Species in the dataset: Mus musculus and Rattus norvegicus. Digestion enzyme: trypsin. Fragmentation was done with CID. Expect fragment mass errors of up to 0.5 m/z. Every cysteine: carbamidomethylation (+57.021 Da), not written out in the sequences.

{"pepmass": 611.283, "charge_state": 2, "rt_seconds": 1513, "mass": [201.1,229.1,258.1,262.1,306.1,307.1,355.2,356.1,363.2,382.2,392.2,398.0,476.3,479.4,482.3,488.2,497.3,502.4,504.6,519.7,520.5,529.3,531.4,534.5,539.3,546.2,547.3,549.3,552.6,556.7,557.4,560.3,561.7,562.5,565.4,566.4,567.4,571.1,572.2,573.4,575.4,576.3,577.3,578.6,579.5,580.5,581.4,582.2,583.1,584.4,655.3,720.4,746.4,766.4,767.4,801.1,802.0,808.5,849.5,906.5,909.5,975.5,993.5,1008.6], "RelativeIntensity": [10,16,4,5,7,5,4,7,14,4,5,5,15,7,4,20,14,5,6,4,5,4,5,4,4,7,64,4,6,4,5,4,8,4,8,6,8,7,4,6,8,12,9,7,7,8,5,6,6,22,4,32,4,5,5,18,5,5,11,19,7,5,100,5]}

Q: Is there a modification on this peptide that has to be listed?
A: No, nothing to report.

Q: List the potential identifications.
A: VESGEDELTSR (prob. 99%)

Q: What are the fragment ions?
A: 993.5 is y9, 720.4 is y6, 906.5 is y8, 229.1 is b2, 476.3 is y4, 363.2 is y3, 497.3 is y9^2, 849.5 is y7, 201.1 is a2, 975.5 is y9-H2O, 502.4 is b5, 746.4 is b7, 355.2 is b4-H2O

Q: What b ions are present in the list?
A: b2, b5 and b7.